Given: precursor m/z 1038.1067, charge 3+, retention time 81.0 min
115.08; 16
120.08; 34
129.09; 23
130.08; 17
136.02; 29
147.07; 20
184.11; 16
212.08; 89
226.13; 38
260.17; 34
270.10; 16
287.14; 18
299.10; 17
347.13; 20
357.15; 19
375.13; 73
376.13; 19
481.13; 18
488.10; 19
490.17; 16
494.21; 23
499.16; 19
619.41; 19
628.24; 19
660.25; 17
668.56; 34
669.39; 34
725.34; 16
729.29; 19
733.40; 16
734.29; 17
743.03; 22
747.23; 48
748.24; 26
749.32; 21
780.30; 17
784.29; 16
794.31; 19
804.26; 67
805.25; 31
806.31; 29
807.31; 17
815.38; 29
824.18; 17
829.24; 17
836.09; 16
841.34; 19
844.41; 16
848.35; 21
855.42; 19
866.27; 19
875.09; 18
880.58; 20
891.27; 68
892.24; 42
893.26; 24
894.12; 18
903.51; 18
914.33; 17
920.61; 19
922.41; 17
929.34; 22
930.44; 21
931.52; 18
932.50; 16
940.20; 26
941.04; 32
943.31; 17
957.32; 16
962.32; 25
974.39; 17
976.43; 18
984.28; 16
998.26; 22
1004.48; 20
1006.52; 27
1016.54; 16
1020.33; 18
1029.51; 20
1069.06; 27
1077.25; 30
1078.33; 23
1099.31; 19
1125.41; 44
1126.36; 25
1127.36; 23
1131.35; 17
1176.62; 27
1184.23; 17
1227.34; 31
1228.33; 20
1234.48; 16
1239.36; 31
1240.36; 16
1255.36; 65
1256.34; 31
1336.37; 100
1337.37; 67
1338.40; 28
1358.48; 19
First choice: DGPQTFDSQEGAPNYFPNSFSGPC(+57.02)DDLK with a sodium ion in place of a proton (+21.982 Da) (unlocalised) (90%)
Source protein: Catalase (A0A913WTG8) | Organism: Exaiptasia diaphana
Peaks accounted for: 147.07 [y1]; 260.17 [y2]; 375.13 [y3]; 490.17 [y4]; 747.23 [y6]; 804.26 [y7]; 891.27 [y8]; 1125.41 [y10]; 1239.36 [y11]; 1336.37 [y12]; 929.34 [y16(2+)]; 1069.06 [y19(2+)]; 1176.62 [y21(2+)]; 1358.48 [y24(2+)]; 270.10 [b3]; 499.16 [b5]; 1255.36 [b12]; 357.15 [y3-H2O]; 1020.33 [y9-H2O]; 481.13 [b5-H2O]; 1099.31 [a10]; 120.08 [F immonium]; 136.02 [Y immonium]; 376.13 [y3 13C]; 748.24 [y6 13C]; 805.25 [y7 13C]; 892.24 [y8 13C]; 1126.36 [y10 13C]; 1240.36 [y11 13C]; 1256.34 [b12 13C]; 1337.37 [y12 13C]

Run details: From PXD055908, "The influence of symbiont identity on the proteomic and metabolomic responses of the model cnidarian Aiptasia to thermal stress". Taxon: Exaiptasia diaphana. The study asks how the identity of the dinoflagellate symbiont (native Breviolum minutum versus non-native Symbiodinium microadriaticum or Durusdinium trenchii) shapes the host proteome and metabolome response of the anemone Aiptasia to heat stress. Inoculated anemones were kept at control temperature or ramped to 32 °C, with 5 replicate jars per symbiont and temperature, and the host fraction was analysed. Experimental condition: material: host tissue fraction (symbionts removed). Proteins were proteolysed with trypsin. Instrument: Orbitrap Fusion Lumos; fragmentation: HCD. Fragment m/z values are accurate only to about 0.5.